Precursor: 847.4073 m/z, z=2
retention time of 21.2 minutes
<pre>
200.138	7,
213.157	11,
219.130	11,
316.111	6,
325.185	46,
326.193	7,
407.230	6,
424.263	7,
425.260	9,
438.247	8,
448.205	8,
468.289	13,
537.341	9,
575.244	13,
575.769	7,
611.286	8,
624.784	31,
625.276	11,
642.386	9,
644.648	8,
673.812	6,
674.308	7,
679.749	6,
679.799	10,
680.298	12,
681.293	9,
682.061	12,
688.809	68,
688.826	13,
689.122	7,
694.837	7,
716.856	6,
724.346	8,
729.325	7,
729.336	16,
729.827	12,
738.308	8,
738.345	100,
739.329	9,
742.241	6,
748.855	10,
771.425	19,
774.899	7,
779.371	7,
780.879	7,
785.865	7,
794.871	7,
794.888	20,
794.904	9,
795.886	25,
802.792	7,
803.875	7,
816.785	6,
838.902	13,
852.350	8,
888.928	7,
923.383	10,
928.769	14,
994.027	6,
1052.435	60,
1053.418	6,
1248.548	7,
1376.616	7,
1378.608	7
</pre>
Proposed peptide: EYDRSSNAEPVQVLS [near certain, 99%]
Modified residues: none; Molecular formula: C71H112N20O28; Calculated monoisotopic mass: 1692.7955 Da; Mass error: +2.7 ppm; Matched intensity: 58%; Backbone bonds with an ion: 9 of 14; Organism: Mus musculus; Order not shown by the fragments: E1-S6
Identified fragments: [(738.345, "b13++"), (688.809, "b12++"), (1052.435, "b9"), (325.185, "PVQ internal"), (624.784, "b11++"), (794.888, "b14++"), (771.425, "y7"), (729.336, "b13-H2O++"), (575.244, "b10++"), (838.902, "p-NH3++"), (680.298, "b12-NH3++"), (729.827, "b13-NH3++"), (219.130, "y2"), (679.799, "b12-H2O++"), (923.383, "b8"), (537.341, "PVQVL internal"), (642.386, "y6"), (738.308, "b6"), (852.350, "b7"), (1248.548, "b11"), (1376.616, "b12")]

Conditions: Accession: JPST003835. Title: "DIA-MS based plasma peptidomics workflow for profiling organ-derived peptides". Species of origin: Mus musculus. The peptides were measured without protease digestion. Acquired on timsTOF HT.